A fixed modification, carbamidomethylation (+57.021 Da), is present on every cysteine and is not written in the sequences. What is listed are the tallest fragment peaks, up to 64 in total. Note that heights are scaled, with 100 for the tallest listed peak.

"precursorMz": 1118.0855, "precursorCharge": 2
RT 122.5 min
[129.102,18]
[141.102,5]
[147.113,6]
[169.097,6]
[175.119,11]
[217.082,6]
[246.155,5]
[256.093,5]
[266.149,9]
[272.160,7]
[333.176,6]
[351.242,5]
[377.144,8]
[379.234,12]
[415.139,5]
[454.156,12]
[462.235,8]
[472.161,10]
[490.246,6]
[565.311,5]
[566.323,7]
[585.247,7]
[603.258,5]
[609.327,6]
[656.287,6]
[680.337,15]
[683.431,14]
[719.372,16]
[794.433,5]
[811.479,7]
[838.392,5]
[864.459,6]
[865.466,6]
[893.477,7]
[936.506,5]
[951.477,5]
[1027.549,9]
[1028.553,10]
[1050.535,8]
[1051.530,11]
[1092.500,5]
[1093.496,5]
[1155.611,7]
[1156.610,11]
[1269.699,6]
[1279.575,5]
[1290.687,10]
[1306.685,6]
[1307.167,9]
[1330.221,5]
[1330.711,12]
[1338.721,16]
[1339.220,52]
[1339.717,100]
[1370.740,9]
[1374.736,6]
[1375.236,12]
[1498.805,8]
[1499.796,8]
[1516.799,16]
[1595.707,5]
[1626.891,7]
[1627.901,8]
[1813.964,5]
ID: GFGDLKTPAGLQVLNDYLADK
Posterior probability: 90%
Mods: none
Calculated monoisotopic mass: 2234.1583 Da
Mass error: -0.8 ppm
Cleavages seen: 8 of 20
Observed mass: 2234.156 Da
Stretches of unproven order: G1-D4, L5-T7, P8-Q12, N15-D16, Y17-L18, A19-D20
Identified fragments: 147.113 y1 +K, 333.176 y3 +AD, 609.327 y5 +YL, 838.392 y7 +ND, 951.477 y8 +L, 1050.535 y9 +V, 1516.799 y14, 377.144 b4, 719.372 b7 +LKT, 129.102 y1-H2O, 1051.530 y9 isotope
Probably co-isolated: ESDTGLAPPALWDLAADKQTLQSEQPLQVAR/3 at m/z 1116.91, with 175.119 y1, 217.082 b2, 246.155 y2, 603.258 b6, 811.479 y7, 1027.549 y9, 1155.611 y10

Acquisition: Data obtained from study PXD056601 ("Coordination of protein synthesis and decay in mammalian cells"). This sample is of Mus musculus origin. Proteins were proteolysed with trypsin. Instrument: Orbitrap Exploris 480; fragmentation: HCD.